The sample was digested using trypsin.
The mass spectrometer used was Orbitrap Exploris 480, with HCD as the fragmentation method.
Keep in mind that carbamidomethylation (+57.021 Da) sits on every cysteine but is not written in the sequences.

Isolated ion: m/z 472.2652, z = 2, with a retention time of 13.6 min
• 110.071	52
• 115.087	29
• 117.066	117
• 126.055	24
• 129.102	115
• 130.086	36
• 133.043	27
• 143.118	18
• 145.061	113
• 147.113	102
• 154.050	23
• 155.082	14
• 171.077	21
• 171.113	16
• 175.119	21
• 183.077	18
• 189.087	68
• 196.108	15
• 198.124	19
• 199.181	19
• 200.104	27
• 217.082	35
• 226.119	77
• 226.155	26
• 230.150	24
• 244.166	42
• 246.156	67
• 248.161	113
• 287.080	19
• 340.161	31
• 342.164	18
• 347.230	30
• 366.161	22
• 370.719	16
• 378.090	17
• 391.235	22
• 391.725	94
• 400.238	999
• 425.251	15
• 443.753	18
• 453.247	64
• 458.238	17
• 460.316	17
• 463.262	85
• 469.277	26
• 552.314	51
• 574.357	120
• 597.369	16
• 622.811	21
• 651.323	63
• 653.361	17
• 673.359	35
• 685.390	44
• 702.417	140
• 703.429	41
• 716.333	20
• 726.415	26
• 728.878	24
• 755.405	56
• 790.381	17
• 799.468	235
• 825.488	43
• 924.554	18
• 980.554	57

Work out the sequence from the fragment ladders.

The precursor's neutral mass is 942.516 Da, given m/z 472.2652 and charge 2+.

y series | from C-terminus | start H2O + H+ (19.018):
y1 147.113: +128.095 = K
y2 248.161: +101.048 = T
y3 347.230: +99.069 = V
y4 460.316: +113.086 = L/I
y5 574.357: +114.041 = N
y6 702.417: +128.060 = Q
y7 799.468: +97.051 = P
Whole peptide (MH+) minus the last y ion: 144.06 = a gap that may be G + S (this step gives no order)

Combined: <gap 144.06>PQNLVTK. These steps give only the mass of each gap. L = Leu or Ile.

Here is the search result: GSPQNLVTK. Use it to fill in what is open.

144.06 = GS (calculated 144.053)
Peptide mass: 942.513 Da (calculated).

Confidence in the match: high, 99%
Annotated peaks: 147.113 y1 +K, 248.161 y2 +T, 347.230 y3 +V, 460.316 y4 +L, 574.357 y5 +N, 702.417 y6 +Q, 799.468 y7 +P, 400.238 y7++, 443.753 y8++ +S, 145.061 b2 +GS, 129.102 y1-H2O, 130.086 y1-NH3, 230.150 y2-H2O, 685.390 y6-NH3, 391.235 y7-H2O++, 391.725 y7-NH3++, 117.066 a2, 463.262 parent-H2O++, 198.124 internal PQ-CO, 226.119 internal PQ, 340.161 internal PQN, 453.247 internal PQNL, 552.314 internal PQNLV, 653.361 internal PQNLVT
Probably co-isolated: LGCCVVEKPQPK, 3+, precursor 472.24. Ions: 171.113 b2, 244.166 y2, 469.277 y4, 597.369 y5, 726.415 y6, 825.488 y7, 924.554 y8